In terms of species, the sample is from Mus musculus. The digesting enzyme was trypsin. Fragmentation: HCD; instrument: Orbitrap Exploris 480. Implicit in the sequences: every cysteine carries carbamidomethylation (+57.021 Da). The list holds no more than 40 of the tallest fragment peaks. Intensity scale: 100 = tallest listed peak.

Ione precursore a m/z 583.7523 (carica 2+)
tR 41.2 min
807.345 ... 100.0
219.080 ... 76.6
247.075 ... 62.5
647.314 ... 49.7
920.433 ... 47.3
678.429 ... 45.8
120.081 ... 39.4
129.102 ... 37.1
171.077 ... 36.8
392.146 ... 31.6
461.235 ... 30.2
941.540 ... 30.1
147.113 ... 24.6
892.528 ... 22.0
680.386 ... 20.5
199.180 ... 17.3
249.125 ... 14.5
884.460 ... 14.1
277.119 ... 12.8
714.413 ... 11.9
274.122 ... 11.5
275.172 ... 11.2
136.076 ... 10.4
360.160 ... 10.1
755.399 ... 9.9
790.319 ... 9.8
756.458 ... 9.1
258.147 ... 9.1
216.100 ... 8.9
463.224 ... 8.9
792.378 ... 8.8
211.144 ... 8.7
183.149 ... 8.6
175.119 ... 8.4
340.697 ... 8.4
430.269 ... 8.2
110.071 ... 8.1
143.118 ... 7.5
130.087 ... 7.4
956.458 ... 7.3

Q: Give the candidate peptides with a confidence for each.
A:
  DMICWGEQK 99%

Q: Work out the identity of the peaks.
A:
y_1: 147.113
y_2: 275.172
y_4: 461.235
y_5: 647.314
y_6: 807.345
y_7: 920.433
b_2: 247.075
b_3: 360.160
y_1-H2O: 129.102
y_1-NH3: 130.087
y_2-NH3: 258.147
y_6-NH3: 790.319
a_2: 219.080
internal IC: 274.122

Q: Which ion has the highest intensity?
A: m/z 807.345 corresponds to y_6, i.e. the last 6 residues (CWGEQK), charge 1+.

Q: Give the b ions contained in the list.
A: b2 and b3.

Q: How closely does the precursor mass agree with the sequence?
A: Since the calculated m/z is 583.7521, the error works out to +0.4 ppm.

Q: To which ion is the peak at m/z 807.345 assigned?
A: m/z 807.345 is identified as y_6, representing the last 6 residues (CWGEQK), charge 1+.